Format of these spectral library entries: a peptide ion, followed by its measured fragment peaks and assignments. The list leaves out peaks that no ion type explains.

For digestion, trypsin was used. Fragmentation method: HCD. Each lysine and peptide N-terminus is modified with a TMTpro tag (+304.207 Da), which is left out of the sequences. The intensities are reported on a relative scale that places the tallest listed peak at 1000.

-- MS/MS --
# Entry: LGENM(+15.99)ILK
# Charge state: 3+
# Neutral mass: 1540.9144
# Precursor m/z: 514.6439
865.435 [287] [b5]
718.401 [704] [b4]
677.484 [163] [y3]
604.359 [248] [b3]
564.401 [865] [y2]
475.317 [1000] [b2]
451.317 [831] [y1]
447.322 [115] [a2]
418.296 [199] [b1]
305.212 [225] [cleaved tag]
Confidence: almost certain, 99%

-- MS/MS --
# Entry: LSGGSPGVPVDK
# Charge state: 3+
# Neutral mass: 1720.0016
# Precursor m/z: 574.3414
959.545 [196] [b8]
931.550 [167] [a8]
860.475 [538] [b7]
762.466 [577] [y4]
706.403 [415] [b5]
688.393 [100] [b5-H2O]
665.413 [206] [y3]
619.372 [117] [b4]
566.346 [545] [y2]
451.318 [1000] [y1]
418.298 [165] [b1]
381.737 [283] [y4(2+)]
305.213 [312] [cleaved tag]
Confidence: almost certain, 99%